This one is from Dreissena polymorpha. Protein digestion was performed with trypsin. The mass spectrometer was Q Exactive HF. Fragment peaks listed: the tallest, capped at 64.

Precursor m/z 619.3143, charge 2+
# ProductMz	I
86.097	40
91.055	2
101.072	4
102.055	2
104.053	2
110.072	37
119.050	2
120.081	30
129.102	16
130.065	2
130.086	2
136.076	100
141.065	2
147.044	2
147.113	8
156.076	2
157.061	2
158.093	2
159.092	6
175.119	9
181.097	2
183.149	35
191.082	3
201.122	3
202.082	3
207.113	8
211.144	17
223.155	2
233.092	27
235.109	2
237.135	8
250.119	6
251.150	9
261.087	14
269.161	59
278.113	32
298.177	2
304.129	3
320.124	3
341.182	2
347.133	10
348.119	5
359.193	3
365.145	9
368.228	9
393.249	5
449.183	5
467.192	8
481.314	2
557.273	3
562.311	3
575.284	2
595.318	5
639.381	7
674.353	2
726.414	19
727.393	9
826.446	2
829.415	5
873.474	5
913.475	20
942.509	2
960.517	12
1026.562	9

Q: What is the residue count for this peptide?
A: The peptide has 11 residues.

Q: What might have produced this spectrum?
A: YNSFSGTLIHV
Match confidence: 0.99

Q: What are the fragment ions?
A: 136.076 is imm Y | 86.097 is imm L/I | 110.072 is imm H | 278.113 is b2 | 120.081 is imm F | 726.414 is y7 | 261.087 is b2-NH3 | 960.517 is y9 | 347.133 is b3-H2O | 365.145 is b3 | 251.150 is IH internal | 368.228 is y3 | 207.113 is SF-CO internal | 237.135 is y2-H2O | 639.381 is y6 | 250.119 is a2 | 873.474 is y8 | 348.119 is b3-NH3 | 202.082 is NS internal | 359.193 is SGTL internal | 481.314 is y4 | 942.509 is y9-H2O | 235.109 is SF internal | 223.155 is IH-CO internal

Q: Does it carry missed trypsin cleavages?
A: No.

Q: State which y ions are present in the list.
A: y3, y4, y6, y7, y8 and y9.